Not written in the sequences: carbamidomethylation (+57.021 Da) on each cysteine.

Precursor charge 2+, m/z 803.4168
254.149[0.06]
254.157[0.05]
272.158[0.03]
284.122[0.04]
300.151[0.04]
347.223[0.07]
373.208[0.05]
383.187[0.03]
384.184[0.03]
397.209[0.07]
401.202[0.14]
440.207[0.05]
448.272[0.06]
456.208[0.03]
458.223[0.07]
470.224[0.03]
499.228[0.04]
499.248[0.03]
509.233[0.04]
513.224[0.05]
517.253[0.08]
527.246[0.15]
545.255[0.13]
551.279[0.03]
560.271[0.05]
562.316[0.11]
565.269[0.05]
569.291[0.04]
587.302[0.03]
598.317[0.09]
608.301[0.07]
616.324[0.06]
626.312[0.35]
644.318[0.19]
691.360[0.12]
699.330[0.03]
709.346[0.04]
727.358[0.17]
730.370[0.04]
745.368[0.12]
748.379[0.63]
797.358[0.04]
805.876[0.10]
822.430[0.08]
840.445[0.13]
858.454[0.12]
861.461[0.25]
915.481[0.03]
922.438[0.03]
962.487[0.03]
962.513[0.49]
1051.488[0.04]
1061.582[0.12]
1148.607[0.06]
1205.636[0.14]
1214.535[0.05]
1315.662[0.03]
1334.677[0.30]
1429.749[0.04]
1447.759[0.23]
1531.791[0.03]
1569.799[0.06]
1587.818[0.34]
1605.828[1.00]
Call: GTIEGSVTLGENTTVK, confident
PTMs: none; Chemical formula: C67H116N18O27; Monoisotopic mass: 1604.8257 Da; Precursor error: -4.2 ppm; From protein: Outer membrane autotransporter barrel domain protein (Amuc_0687, B2UPY9); Residues: 335-350; Neutral mass: 1604.819 Da; Specificity: one end was not made by the enzyme
Ions assigned:
1605.828: prec
748.379: y(7)
962.513: y(9)
626.312: b(7)-H2O
1334.677: y(13)
861.461: y(8)
1447.759: y(14)
644.318: b(7)
727.358: b(8)-H2O
527.246: b(6)-H2O
1205.636: y(12)
401.202: b(4)
840.445: b(9)-H2O
545.255: b(6)
745.368: b(8)
858.454: b(9)
691.360: y(6)
1061.582: y(10)
562.316: y(5)
458.223: b(5)
347.223: y(3)
254.149: b(3)-H2O
448.272: y(4)
616.324: a(7)
1148.607: y(11)
440.207: b(5)-H2O
373.208: a(4)
730.370: y(7)-H2O
1429.749: y(14)-H2O
915.481: b(10)
383.187: b(4)-H2O
272.158: b(3)
1531.791: y(15)-NH3

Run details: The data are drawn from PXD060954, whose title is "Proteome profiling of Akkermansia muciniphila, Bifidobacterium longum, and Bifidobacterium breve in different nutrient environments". The sample derives from Akkermansia muciniphila ATCC BAA-835. The sample: strain: ATCC BAA-835; treatment: monoculture; medium: BHI base medium; material: cell pellet; time: 24 h. The protein sample was treated with trypsin for digestion. The measurements were made on timsTOF Pro.